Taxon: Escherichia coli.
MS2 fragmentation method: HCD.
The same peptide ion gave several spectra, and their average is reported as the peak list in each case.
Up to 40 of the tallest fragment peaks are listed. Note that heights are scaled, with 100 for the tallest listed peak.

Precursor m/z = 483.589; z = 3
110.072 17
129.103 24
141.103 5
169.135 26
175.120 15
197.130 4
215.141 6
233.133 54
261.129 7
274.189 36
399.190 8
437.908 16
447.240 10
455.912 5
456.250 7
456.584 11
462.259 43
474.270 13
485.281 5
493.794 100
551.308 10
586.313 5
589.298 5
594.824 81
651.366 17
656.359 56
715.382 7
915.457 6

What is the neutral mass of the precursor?
Applying (m/z − 1.00728) × 3 yields 1447.745 Da.

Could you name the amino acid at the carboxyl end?
Arginine, i.e. R.

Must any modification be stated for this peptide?
Yes. What should be reported: oxidation on M1.

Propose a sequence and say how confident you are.
M[Oxidation]ISDIRKDAEVR
Confidence: 0.99

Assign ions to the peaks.
493.794 → y8++
594.824 → y10++
233.133 → a2
462.259 → precursor-CH4SO+++
274.189 → y2
651.366 → y11++
175.120 → y1
474.270 → y4
551.308 → y9++
399.190 → b4-CH4SO
261.129 → b2
586.313 → y10-NH3++
485.281 → y8-NH3++
589.298 → y5
197.130 → b2-CH4SO

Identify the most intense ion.
The peak at m/z 493.794 belongs to y8++, i.e. the last 8 residues (IRKDAEVR), charge 2+.